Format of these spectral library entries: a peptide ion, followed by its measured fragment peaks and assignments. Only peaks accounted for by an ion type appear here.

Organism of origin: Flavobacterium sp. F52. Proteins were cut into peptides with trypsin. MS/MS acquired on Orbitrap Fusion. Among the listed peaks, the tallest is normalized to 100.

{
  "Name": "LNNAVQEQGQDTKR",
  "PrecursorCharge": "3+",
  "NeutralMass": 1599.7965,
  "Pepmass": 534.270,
  "mz_array": [303.213, 536.261, 536.751, 545.268, 594.800, 630.317, 687.344, 704.365, 744.359, 832.423, 961.469, 1089.521],
  "intensity_array": [17, 46, 62, 39, 87, 100, 39, 64, 83, 92, 39, 21],
  "ann": ["y_2", "y_9-H2O++", "y_9-NH3++", "y_9++", "y_10++", "y_11++", "y_12++", "y_6", "y_13++", "y_7", "y_8", "y_9"]
}
P(correct): 99%

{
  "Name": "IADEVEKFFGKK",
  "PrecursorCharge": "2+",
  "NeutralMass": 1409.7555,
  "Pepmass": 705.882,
  "mz_array": [300.154, 415.181, 429.197, 528.264, 556.306, 613.822, 614.325, 649.340, 696.878, 754.459, 883.499, 982.572],
  "intensity_array": [20, 22, 23, 17, 19, 64, 86, 100, 31, 18, 41, 37],
  "ann": ["b_3", "int. ADEV", "b_4", "b_5", "y_9++", "y_10++", "y_10++ M+1", "y_11++", "p-H2O++", "y_6", "y_7", "y_8"]
}
P(correct): 99%

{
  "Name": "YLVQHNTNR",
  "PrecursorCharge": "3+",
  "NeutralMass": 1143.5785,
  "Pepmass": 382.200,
  "mz_array": [249.162, 321.160, 365.191, 376.182, 376.677, 385.188, 390.208, 434.720, 482.264, 487.223, 491.261, 504.251, 624.285, 641.307, 751.363, 752.342, 769.365, 868.436],
  "intensity_array": [8, 24, 5, 29, 35, 11, 18, 31, 3, 13, 21, 63, 10, 100, 4, 25, 50, 4],
  "ann": ["a_2", "y_5++", "int. VQH", "y_6-H2O++", "y_6-NH3++", "y_6++", "y_3", "y_7++", "y_8-H2O++", "y_4-NH3", "y_8++", "y_4", "y_5-NH3", "y_5", "y_6-H2O", "y_6-NH3", "y_6", "y_7"]
}
P(correct): 99%